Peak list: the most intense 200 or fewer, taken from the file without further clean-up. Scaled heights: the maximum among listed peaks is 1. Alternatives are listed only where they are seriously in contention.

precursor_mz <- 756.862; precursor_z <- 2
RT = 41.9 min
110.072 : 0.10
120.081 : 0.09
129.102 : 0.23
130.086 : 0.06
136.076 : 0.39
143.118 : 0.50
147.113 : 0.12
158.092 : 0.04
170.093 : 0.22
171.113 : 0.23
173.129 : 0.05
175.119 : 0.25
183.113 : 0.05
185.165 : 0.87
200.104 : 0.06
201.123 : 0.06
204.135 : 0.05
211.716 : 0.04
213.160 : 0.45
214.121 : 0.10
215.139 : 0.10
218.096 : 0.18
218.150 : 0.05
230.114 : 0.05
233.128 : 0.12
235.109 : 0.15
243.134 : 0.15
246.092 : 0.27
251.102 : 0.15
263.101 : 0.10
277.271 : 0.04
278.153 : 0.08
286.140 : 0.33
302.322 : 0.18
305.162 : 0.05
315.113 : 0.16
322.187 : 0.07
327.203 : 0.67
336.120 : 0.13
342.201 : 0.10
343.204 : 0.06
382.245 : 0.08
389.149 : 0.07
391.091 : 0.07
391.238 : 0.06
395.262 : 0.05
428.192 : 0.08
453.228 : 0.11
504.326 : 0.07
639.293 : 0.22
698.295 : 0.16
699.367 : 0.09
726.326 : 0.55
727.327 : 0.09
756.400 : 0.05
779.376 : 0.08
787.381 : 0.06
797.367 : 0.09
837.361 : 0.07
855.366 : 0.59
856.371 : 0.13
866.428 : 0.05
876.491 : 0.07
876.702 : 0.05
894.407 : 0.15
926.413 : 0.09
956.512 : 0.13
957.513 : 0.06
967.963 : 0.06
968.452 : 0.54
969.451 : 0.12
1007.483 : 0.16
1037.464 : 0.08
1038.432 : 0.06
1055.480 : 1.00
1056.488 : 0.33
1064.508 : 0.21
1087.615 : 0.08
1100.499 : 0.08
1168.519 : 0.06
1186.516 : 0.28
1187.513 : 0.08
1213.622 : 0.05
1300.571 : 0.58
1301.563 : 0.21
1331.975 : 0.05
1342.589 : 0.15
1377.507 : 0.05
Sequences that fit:
  LVNMSLESGEMFR, 99%
Elemental formula: C64H105N17O21S2
Monoisotopic mass: 1511.7112 Da
Bond coverage: 10 of 12
Matched peaks: y9 = 1055.48, a2 = 185.17, b3 = 327.20, y7 = 855.37, y11 = 1300.57, y6 = 726.33, y8 = 968.45, b2 = 213.16, y9+i = 1056.49, y10 = 1186.52, NM internal = 246.09, y1 = 175.12, y5 = 639.29, NM-CO internal = 218.10, LE internal = 243.13, y7+i = 856.37, y8+i = 969.45, y3 = 453.23, LE-CO internal = 215.14, VN internal = 214.12, immonium F = 120.08, y6+i = 727.33, y9-H2O = 1037.46, y10+i = 1187.51, y7-H2O = 837.36, y2 = 322.19, SL internal = 201.12, y10-H2O = 1168.52, SL-H2O internal = 183.11, y2-NH3 = 305.16, SL-CO internal = 173.13, y1-NH3 = 158.09

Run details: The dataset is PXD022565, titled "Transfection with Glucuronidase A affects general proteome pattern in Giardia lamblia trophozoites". Sample organism: Giardia duodenalis assemblage B. Sample conditions: strain: WBC6; material: trophozoites; genotype: wild type (untransfected); medium: modified TYI-S-33. Protease: trypsin. The instrument in this experiment was Q Exactive HF; ions were fragmented by HCD.